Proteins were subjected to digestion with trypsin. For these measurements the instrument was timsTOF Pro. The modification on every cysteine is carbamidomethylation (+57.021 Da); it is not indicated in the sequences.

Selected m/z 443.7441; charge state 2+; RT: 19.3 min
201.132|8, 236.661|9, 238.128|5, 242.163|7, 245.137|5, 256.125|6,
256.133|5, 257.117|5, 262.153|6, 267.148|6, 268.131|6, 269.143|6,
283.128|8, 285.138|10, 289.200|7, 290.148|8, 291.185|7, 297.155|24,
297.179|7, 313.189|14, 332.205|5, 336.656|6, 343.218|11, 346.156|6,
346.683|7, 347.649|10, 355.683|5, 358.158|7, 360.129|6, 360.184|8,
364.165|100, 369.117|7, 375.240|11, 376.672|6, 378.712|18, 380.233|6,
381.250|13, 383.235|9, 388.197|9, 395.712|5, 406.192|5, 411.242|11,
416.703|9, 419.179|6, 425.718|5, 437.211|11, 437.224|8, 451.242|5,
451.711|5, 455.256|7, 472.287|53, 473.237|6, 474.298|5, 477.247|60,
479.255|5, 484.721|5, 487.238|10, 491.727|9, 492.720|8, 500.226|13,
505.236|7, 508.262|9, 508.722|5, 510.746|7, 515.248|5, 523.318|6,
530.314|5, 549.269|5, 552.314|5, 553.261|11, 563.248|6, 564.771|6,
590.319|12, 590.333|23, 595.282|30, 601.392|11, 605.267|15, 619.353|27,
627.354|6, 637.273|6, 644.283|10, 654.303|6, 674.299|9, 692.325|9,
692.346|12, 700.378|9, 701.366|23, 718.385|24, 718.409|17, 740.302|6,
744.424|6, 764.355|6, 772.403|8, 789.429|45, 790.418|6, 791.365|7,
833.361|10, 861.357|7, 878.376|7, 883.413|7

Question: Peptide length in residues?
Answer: Its length is 8 residues.

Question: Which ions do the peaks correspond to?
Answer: 364.165 y3+, 477.247 y4+, 590.333 y5+, 718.385 y6+, 789.429 y7+, 297.155 b3+, 523.318 b5+, 346.156 y3-H2O+, 701.366 y6-NH3+, 772.403 y7-NH3+, 313.189 internal AQI

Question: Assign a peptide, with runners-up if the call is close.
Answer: PAQIICGK
ID confidence: very strong
Other candidates: none close

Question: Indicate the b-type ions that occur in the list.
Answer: b3 and b5.

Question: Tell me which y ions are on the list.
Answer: y3, y4, y5, y6 and y7.

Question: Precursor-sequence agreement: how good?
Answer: Since the calculated m/z is 443.7444, the error works out to -0.6 ppm.